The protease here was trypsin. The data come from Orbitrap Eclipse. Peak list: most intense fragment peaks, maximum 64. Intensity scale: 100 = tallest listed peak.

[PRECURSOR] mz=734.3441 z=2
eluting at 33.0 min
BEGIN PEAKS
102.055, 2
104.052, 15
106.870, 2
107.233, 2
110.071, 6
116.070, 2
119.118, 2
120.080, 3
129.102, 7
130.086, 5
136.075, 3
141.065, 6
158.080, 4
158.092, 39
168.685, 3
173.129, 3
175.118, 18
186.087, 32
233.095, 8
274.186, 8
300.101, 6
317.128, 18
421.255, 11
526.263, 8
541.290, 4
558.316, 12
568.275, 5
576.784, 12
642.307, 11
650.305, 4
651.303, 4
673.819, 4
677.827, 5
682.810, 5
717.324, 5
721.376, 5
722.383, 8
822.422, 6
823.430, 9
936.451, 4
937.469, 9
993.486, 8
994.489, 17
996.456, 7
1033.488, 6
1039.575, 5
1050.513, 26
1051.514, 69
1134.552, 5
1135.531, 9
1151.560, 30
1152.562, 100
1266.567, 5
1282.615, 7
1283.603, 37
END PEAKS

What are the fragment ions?
175.118 is y1, 274.186 is y2, 421.255 is y3, 558.316 is y4, 721.376 is y5, 822.422 is y6, 993.486 is y8, 1050.513 is y9, 1151.560 is y10, 186.087 is b2, 317.128 is b3, 541.290 is y4-NH3, 1033.488 is y9-NH3, 300.101 is b3-NH3, 158.092 is a2, 233.095 is internal-MT, 104.052 is imm(M), 110.071 is imm(H), 120.080 is imm(F), 136.075 is imm(Y)

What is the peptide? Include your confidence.
NAMTGGNTYHFVR
Estimated probability: 0.99

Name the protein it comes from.
Pyrophosphate--fructose 6-phosphate 1-phosphotransferase (PFKII, A0A125YKV6), residues 295 to 307.

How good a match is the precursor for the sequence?
The mass error is +0.8 ppm, as the calculated m/z is 734.3435.

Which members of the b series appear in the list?
b2 and b3.